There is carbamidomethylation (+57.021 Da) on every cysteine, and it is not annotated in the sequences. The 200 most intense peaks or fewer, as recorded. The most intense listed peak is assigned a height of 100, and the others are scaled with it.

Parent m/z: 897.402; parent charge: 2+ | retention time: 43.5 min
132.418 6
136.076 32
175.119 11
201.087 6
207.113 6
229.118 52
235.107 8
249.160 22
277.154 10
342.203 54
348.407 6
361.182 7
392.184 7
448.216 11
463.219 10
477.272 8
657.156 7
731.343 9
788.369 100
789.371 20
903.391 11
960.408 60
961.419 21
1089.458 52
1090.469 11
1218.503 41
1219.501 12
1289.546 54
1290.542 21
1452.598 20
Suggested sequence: LDLYAEEGDGPWSGER
P(correct): 99%
PTMs: none; Theoretical neutral mass: 1792.7904 Da; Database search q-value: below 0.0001; Protein's organism: Caulobacter vibrioides; Neutral mass: 1792.789 Da
Fragment annotation: 175.119 y1; 361.182 y3; 448.216 y4; 731.343 y6; 788.369 y7; 903.391 y8; 960.408 y9; 1089.458 y10; 1218.503 y11; 1289.546 y12; 1452.598 y13; 229.118 b2; 342.203 b3; 201.087 int. AE; 207.113 int. YA-CO; 235.107 int. YA; 249.160 int. LY-CO; 277.154 int. LY; 392.184 int. DLY; 463.219 int. DLYA; 136.076 imm. Y; 789.371 y7 M+1; 961.419 y9 M+1; 1090.469 y10 M+1; 1219.501 y11 M+1; 1290.542 y12 M+1

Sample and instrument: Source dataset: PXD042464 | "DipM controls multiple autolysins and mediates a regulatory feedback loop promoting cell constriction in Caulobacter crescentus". Sample organism: Caulobacter vibrioides. Conditions of this sample: strain: NA1000 derivative; material: cells; extract: anti-FLAG co-immunoprecipitation after formaldehyde crosslinking. The proteins were cleaved with trypsin. Fragmentation: HCD; instrument: Q Exactive Plus.